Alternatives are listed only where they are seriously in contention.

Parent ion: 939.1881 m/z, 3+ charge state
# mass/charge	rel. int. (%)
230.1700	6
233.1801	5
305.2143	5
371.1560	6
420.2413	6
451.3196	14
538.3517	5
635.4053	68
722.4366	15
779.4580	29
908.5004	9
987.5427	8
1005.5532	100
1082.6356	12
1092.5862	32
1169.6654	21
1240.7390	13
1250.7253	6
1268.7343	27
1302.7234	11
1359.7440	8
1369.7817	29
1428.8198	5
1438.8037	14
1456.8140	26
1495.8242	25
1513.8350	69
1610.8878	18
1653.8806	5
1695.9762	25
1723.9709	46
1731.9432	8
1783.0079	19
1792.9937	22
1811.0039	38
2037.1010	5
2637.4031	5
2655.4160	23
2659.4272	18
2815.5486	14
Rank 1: [TMTpro]-DK[TMTpro]TESVTSGPLSPEGSPSK[TMTpro]
Match confidence: firm
Alternatives: none close
Modified residues: a TMTpro tag on the N-terminus, a TMTpro tag on K2 and a TMTpro tag on K19
Formula: C103[13C]21H206N24[15N]6O42
Theoretical neutral mass: 2814.5433 Da
Mass error: -0.3 ppm
Share of listed intensity explained: 91%
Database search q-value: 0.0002
From protein: Beta-adducin (Add2, Q05764)
Position in protein: 681-699
Observed mass: 2814.542 Da
Order taken from the database: K2-E4
Explained peaks: 305.21 tag ion, 371.16 int. SPEG, 420.24 b1, 451.32 y1, 538.35 y2, 635.41 y3, 722.44 y4, 779.46 y5, 908.50 y6, 987.54 y7-H2O, 1005.55 y7, 1082.64 b4, 1092.59 y8, 1169.67 b5, 1240.74 a6, 1250.73 b6-H2O, 1268.73 b6, 1302.72 y10, 1359.74 y11, 1369.78 b7, 1428.82 a8, 1438.80 b8-H2O, 1456.81 b8, 1495.82 b9-H2O, 1513.84 b9, 1610.89 b10, 1695.98 a11, 1723.97 b11, 1783.01 a12, 1792.99 b12-H2O, 1811.00 b12, 2037.10 b14, 2815.55 precursor

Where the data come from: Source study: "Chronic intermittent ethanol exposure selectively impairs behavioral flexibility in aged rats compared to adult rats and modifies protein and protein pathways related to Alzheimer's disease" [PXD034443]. The sample derives from Rattus norvegicus. The sample: material: hippocampus; time: aged (70 weeks old at start); tmt mix: ethanol gavage and water gavage rats; fraction: 1. Enzyme used for proteolysis: trypsin. Instrument of acquisition: Q Exactive HF.